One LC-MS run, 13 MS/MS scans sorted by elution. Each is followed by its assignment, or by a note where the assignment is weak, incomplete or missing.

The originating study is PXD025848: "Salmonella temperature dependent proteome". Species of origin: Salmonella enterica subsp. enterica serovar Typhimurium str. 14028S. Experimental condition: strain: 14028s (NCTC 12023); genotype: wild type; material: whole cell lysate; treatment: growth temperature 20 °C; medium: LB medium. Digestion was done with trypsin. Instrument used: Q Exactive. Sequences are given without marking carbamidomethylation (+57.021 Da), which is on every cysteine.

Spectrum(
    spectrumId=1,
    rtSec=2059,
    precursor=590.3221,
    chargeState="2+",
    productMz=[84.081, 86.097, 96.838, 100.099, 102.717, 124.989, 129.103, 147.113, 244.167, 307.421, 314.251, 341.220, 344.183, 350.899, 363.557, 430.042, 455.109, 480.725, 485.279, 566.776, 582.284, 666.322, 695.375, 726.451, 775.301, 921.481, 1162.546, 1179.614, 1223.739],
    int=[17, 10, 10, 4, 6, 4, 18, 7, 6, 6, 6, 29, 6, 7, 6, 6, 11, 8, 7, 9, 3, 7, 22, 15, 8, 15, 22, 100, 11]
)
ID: KAGLDPEQPPK
ID confidence: 0.90
Theoretical neutral mass: 1178.6295 Da
Matched intensity: 30%
Measured neutral mass: 1178.630 Da
Marked peaks: y1 = 147.113; y2 = 244.167; y3 = 341.220; y6 = 695.375; b5 = 485.279; y1-H2O = 129.103; Imm-K-NH3 = 84.081; Imm-L/I = 86.097

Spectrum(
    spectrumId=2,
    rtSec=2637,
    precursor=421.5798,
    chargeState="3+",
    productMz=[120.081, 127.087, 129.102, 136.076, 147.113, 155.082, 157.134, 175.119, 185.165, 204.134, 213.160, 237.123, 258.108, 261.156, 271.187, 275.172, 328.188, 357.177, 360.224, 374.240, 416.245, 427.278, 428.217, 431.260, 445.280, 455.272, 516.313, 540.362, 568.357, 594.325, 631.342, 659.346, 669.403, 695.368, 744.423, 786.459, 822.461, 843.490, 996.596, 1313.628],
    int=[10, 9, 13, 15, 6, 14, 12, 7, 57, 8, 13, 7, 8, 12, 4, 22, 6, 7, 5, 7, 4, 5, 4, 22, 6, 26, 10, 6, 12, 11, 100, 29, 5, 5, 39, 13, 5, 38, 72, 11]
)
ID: VRQALTYAVNK
ID confidence: 0.99
Theoretical neutral mass: 1261.7143 Da
Matched intensity: 23%
Measured neutral mass: 1261.718 Da
Marked peaks: y1 = 147.113; y2 = 261.156; y3 = 360.224; y4 = 431.260; y5 = 594.325; y6 = 695.368; b4 = 455.272; b5 = 568.357; b6 = 669.403; y1-H2O = 129.102; b2-NH3^2 = 120.081; a4 = 427.278; a5 = 540.362; Imm-Y = 136.076

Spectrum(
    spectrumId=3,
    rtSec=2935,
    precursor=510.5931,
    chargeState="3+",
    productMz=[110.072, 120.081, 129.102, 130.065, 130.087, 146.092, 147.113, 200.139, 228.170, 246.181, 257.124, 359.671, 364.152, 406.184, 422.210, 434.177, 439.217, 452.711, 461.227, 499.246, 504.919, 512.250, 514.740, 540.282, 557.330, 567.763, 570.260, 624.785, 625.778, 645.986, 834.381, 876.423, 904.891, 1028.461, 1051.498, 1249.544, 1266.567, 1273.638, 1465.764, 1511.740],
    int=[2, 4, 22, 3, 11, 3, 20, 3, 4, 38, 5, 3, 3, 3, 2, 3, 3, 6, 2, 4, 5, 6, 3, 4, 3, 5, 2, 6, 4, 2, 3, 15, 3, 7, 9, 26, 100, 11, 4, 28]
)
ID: QQGHRQWFTDVK
ID confidence: 0.90
Theoretical neutral mass: 1528.7535 Da
Matched intensity: 64%
Measured neutral mass: 1528.757 Da
Marked peaks: y1 = 147.113; y2 = 246.181; y8^2 = 540.282; y10 = 1273.638; b2 = 257.124; b7^2 = 461.227; y1-H2O = 129.102; y1-NH3 = 130.087; y2-H2O = 228.170; b4-NH3 = 434.177; b6-NH3^2 = 359.671; b7-NH3^2 = 452.711; b8-NH3 = 1051.498; b10-H2O = 1266.567; parent-NH3^3 = 504.919; int FTD = 364.152; Imm-H = 110.072; Imm-F = 120.081

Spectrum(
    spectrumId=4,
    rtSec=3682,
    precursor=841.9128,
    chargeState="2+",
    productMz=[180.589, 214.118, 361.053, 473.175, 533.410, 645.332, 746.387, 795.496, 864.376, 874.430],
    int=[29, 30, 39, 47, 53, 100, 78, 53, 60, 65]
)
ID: TPDQGPNVQTPAQMAK
ID confidence: 0.60
Measured neutral mass: 1681.811 Da
Marked peaks: y6 = 645.332; y7 = 746.387; y8 = 874.430; int NV = 214.118

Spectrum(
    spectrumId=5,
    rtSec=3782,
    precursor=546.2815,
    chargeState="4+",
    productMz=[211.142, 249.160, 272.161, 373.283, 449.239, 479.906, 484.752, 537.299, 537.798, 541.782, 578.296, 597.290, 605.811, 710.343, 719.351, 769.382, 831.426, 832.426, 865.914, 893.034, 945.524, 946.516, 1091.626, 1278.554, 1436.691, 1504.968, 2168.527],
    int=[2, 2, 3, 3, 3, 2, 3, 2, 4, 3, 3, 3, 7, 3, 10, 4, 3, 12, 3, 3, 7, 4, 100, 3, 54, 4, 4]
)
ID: SAIYPLTPEQNAAAHASRER
ID confidence: 0.90
Theoretical neutral mass: 2181.0927 Da
Matched intensity: 32%
Measured neutral mass: 2181.097 Da
Marked peaks: y8^2 = 449.239; y9^2 = 484.752; y10^2 = 541.782; y11^2 = 605.811; y13 = 1436.691; y14^2 = 769.382; b3 = 272.161; y11-NH3^2 = 597.290; y13-NH3^2 = 710.343

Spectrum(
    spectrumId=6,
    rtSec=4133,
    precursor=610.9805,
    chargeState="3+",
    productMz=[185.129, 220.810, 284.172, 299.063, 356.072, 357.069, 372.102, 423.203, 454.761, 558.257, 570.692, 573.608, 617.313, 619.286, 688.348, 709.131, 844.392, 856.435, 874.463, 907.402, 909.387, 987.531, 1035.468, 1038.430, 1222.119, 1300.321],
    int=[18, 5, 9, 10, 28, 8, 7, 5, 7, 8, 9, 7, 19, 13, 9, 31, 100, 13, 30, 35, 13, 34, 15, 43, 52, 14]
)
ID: RFGQQLGSLPQGYDHK
ID confidence: 0.90
Theoretical neutral mass: 1829.9173 Da
Matched intensity: 40%
Measured neutral mass: 1829.920 Da
Marked peaks: y2 = 284.172; y5 = 619.286; y7 = 844.392; b5 = 617.313; b8 = 874.463; b9 = 987.531; b8-H2O = 856.435

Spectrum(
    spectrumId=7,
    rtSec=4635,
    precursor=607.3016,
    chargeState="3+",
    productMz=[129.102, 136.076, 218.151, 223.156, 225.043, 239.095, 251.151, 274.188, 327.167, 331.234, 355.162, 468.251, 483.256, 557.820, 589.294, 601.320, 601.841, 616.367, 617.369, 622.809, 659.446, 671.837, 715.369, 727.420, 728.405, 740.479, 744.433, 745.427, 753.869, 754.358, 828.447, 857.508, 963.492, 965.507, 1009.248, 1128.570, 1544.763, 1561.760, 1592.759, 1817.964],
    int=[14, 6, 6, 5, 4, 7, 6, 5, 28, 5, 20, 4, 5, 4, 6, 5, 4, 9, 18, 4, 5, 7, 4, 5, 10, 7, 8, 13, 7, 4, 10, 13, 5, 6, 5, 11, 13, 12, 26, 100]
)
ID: AGVSYVDYHIQFHQR
ID confidence: 0.90
Theoretical neutral mass: 1818.8802 Da
Matched intensity: 17%
Measured neutral mass: 1818.883 Da
Marked peaks: y5 = 715.369; y6 = 828.447; y7 = 965.507; y7^2 = 483.256; y8 = 1128.570; y10^2 = 671.837; y12 = 1592.759; Imm-Y = 136.076

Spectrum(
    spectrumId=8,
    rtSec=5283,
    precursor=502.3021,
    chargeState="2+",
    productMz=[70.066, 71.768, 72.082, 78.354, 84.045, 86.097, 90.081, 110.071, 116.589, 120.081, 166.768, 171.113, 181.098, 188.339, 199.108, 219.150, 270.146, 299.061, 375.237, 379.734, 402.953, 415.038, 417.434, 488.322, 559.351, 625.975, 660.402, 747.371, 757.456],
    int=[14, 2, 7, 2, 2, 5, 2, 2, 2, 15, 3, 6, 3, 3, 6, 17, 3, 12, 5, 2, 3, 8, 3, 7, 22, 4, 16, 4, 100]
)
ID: FVPTAILSR
ID confidence: 0.99
Theoretical neutral mass: 1002.5862 Da
Matched intensity: 80%
Measured neutral mass: 1002.590 Da
Marked peaks: y3 = 375.237; y4 = 488.322; y5 = 559.351; y6 = 660.402; y7 = 757.456; a2 = 219.150; int PT-CO = 171.113; int PT-H2O = 181.098; int PT = 199.108; int PTA = 270.146; Imm-P = 70.066; Imm-V = 72.082; Imm-L/I = 86.097; Imm-F = 120.081

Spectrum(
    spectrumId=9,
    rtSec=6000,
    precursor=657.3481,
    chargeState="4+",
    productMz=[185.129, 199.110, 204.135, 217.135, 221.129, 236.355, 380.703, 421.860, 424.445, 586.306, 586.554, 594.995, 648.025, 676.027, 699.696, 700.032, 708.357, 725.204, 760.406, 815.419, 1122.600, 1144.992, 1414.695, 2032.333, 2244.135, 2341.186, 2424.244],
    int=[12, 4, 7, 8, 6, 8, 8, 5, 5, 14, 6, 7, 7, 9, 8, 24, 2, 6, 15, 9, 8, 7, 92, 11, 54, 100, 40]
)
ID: LATPFAEDAALRLSSVSHPEYVPR
ID confidence: 0.90
Theoretical neutral mass: 2625.3551 Da
Matched intensity: 52%
Measured neutral mass: 2625.363 Da
Marked peaks: y6 = 760.406; y6^2 = 380.703; y18^3 = 676.027; y19^3 = 699.696; y20 = 2244.135; y21 = 2341.186; b2 = 185.129; y22-H2O = 2424.244; int TP = 199.110

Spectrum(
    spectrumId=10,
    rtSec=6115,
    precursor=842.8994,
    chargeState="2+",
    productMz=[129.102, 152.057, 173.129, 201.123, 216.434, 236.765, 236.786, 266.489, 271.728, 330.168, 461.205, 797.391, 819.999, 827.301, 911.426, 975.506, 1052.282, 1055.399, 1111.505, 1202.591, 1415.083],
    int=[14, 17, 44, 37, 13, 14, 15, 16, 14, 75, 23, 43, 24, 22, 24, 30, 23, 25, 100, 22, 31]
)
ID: SLEMIAENGPDAFYK
ID confidence: 0.90
Theoretical neutral mass: 1683.7814 Da
Matched intensity: 58%
Measured neutral mass: 1683.784 Da
Marked peaks: y7 = 797.391; y8 = 911.426; y10 = 1111.505; b2 = 201.123; b3 = 330.168; b4 = 461.205; y1-H2O = 129.102; a2 = 173.129

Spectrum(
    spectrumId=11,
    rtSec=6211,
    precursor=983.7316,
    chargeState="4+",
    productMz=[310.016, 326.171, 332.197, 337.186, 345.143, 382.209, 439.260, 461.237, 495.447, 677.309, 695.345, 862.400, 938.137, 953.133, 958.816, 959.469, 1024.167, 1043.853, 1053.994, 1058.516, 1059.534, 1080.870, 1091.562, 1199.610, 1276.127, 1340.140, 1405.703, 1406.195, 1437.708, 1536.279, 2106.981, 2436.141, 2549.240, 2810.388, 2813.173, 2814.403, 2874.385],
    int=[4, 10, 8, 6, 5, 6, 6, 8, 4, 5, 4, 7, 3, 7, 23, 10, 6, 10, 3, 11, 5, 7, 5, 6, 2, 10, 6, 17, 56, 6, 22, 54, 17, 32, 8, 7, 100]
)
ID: FLAETDQGPVPVEITEVEDDHVVVDGNHM[Oxidation]LAGQNLK
ID confidence: 0.60
Measured neutral mass: 3930.897 Da
Marked peaks: y19 = 2106.981; y19^2 = 1053.994; y22 = 2436.141; y23 = 2549.240; y26 = 2874.385; y26^2 = 1437.708; y26^3 = 958.816; y28^3 = 1024.167; b3 = 332.197; b4 = 461.237; b6 = 677.309; b8 = 862.400; b10 = 1058.516; y26-CH4SO = 2810.388; y26-CH4SO^2 = 1405.703; int PVE = 326.171; int TDQ = 345.143; int QGPV = 382.209; y26-CH4SO^2 iso1 = 1406.195

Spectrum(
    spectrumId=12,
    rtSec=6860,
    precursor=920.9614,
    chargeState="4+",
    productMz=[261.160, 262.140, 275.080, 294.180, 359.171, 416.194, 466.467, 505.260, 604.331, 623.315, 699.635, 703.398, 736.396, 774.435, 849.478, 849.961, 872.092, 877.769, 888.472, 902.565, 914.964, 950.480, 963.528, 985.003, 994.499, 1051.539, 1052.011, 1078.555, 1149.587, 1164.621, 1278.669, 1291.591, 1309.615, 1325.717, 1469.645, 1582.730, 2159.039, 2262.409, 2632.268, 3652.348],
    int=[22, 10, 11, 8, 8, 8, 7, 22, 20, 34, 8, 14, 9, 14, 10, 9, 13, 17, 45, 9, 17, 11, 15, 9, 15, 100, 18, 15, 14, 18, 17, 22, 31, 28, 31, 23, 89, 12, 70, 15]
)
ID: CNKPVVLVGAMRPSTSMSADGPFNLYNAVVTAADK
ID confidence: 0.90
Theoretical neutral mass: 3679.8161 Da
Matched intensity: 48%
Measured neutral mass: 3679.816 Da
Marked peaks: y2 = 262.140; y5 = 505.260; y6 = 604.331; y7 = 703.398; y8 = 774.435; y9 = 888.472; y10 = 1051.539; y11 = 1164.621; y12 = 1278.669; b2 = 275.080; b12 = 1325.717; b17^2 = 914.964; b21 = 2159.039; int PFN = 359.171; int GPFN = 416.194

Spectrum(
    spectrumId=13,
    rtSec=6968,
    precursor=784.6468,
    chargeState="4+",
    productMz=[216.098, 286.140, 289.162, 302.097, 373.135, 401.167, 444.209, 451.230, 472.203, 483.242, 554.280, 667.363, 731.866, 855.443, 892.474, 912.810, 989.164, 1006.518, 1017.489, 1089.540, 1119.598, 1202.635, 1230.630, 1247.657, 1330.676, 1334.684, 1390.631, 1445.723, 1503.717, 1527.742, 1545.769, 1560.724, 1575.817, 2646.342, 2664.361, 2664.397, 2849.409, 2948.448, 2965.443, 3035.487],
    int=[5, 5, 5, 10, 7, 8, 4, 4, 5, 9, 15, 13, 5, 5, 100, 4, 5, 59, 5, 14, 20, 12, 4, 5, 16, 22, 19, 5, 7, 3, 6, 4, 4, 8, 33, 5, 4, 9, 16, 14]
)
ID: VADDAPLMERVEYALQSQINPQLAGHGGR
ID confidence: 0.99
Theoretical neutral mass: 3134.5567 Da
Matched intensity: 75%
Measured neutral mass: 3134.558 Da
Marked peaks: y3 = 289.162; y5 = 483.242; y6 = 554.280; y7 = 667.363; y9 = 892.474; y10 = 1006.518; y11 = 1119.598; y12 = 1247.657; y13 = 1334.684; y15 = 1575.817; y24 = 2664.361; y27 = 2965.443; y27^3 = 989.164; b3 = 286.140; b4 = 401.167; b5 = 472.203; b14 = 1560.724; y12-NH3 = 1230.630; y14-NH3 = 1445.723; y24-H2O = 2646.342; y27-NH3 = 2948.448; a5 = 444.209; int QS = 216.098; int ADD = 302.097; int ADDA = 373.135